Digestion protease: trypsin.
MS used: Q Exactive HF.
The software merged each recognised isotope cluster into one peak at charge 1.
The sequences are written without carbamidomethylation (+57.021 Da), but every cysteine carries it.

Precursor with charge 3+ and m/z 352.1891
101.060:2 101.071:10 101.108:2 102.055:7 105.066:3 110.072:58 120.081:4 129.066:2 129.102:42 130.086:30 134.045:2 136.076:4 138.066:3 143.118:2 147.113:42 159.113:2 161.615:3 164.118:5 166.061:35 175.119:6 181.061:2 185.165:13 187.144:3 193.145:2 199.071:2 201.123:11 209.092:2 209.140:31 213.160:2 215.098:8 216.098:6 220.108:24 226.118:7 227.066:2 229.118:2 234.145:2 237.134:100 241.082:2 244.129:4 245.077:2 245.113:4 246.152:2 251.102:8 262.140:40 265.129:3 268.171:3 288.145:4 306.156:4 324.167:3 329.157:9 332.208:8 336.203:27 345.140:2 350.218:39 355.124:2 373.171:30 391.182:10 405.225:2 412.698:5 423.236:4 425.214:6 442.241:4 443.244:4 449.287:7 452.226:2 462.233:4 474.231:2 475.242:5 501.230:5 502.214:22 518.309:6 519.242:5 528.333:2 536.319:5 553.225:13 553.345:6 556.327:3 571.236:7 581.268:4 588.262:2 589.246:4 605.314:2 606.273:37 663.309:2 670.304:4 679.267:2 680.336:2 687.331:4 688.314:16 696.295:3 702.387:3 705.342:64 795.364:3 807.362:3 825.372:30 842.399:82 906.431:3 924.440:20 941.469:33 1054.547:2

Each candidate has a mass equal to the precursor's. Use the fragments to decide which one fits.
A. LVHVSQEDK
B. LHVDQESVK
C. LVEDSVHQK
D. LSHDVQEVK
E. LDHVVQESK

Candidate A. In terms of matched b and y ions, the counts are 12 for A, 4 for B, 4 for C, 4 for D and 4 for E.

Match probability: 99%
Fragment ions:
101.071 Q immonium
101.108 K immonium
102.055 E immonium
110.072 H immonium
129.102 y1-H2O+
130.086 y1-NH3+
147.113 y1+
185.165 a2+
209.140 VH-CO internal
213.160 b2+
216.098 SQ internal
227.066 ED-H2O internal
237.134 VH internal
244.129 y2-H2O+
245.077 ED internal
245.113 y2-NH3+
262.140 y2+
306.156 HVS-H2O internal
324.167 HVS internal
332.208 b3-H2O+
336.203 VHV internal
345.140 SQE internal
350.218 b3+
373.171 y3-H2O+
391.182 y3+
412.698 y7-H2O++
423.236 VHVS internal
449.287 b4+
452.226 HVSQ internal
462.233 y8-H2O++
501.230 y4-H2O+
502.214 y4-NH3+
518.309 b5-H2O+
519.242 y4+
536.319 b5+
588.262 y5-H2O+
589.246 y5-NH3+
606.273 y5+
687.331 y6-H2O+
688.314 y6-NH3+
705.342 y6+
825.372 y7-NH3+
842.399 y7+
924.440 y8-NH3+
941.469 y8+
1054.547 precursor+